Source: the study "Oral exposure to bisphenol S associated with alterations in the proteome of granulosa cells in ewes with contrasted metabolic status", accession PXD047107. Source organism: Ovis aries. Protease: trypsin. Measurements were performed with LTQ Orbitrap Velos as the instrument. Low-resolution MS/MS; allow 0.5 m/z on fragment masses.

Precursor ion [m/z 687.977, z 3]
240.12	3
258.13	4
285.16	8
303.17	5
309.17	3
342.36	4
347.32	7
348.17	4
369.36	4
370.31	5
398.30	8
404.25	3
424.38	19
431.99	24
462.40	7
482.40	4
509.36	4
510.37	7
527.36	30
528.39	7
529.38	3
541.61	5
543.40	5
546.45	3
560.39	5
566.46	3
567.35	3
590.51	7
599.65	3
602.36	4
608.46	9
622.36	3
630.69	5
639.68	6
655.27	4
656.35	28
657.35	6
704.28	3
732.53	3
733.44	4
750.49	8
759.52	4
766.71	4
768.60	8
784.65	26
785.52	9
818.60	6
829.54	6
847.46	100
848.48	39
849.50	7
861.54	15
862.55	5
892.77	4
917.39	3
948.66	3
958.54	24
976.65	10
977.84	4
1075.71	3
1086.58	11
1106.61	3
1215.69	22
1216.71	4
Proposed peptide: VGQLEEQC(pam)QEPC(cam)QDTVK
ID confidence: favoured, 75%
Also possible: none close
Interpreted peaks: y7 = 847.46, y7 isotope = 848.48, b5 = 527.36, b6 = 656.35, b7 = 784.65, b8 or b16(2+) = 958.54, b10 = 1215.69, y7(2+) = 424.38, b9 = 1086.58, y8 = 976.65, b10(2+) = 608.46, b7 isotope = 785.52, b3 = 285.16, b4 = 398.30, y6 = 750.49, y12(2+) = 768.60, y5 = 590.51, y4 = 462.40, b5-NH3 = 510.37, b5 isotope = 528.39, y3 = 347.32, b6 isotope = 657.35, y7-H2O = 829.54, a4 = 370.31, y8 isotope = 977.84, b5-H2O = 509.36, y6-NH3 = 733.44, b10 isotope = 1216.71